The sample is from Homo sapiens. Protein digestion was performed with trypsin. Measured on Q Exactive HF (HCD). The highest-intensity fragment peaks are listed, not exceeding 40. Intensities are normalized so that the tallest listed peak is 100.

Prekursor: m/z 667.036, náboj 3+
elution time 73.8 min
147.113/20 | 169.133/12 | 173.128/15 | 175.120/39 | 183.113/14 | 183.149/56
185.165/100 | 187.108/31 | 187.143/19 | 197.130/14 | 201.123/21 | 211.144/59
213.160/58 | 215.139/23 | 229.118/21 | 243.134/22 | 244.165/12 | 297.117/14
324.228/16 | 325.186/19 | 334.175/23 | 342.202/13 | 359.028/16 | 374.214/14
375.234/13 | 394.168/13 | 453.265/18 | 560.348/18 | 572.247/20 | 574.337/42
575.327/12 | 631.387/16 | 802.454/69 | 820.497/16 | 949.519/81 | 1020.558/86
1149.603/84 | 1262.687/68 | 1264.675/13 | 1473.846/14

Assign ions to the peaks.
a2+ = 185.165, y9+ = 1020.558, y10+ = 1149.603, y8+ = 949.519, y7+ = 802.454, y11+ = 1262.687, int PL = 211.144, b2+ = 213.160, int PL-CO = 183.149, y1+ = 175.120, int LE-CO = 215.139, int LE = 243.134, int TV = 201.123, int VE = 229.118, int NPL = 325.186, y4+ = 560.348, y5+ = 631.387, int PLL = 324.228, int TV-CO = 173.128, int TV-H2O = 183.113, b3+ = 342.202, y3+ = 375.234

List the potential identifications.
IVEANPLLEAFGNAK[Carbamidomethyl]TVR
Conf.: 90%
Alternative assignments: none

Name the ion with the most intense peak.
The peak at m/z 185.165 belongs to a2+, i.e. the first 2 residues (IV), charge 1+, minus CO.

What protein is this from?
Unconventional myosin-VI (MYO6, Q9UM54), residues 182 to 199.

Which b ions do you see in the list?
b2 and b3.

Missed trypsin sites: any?
No missed sites.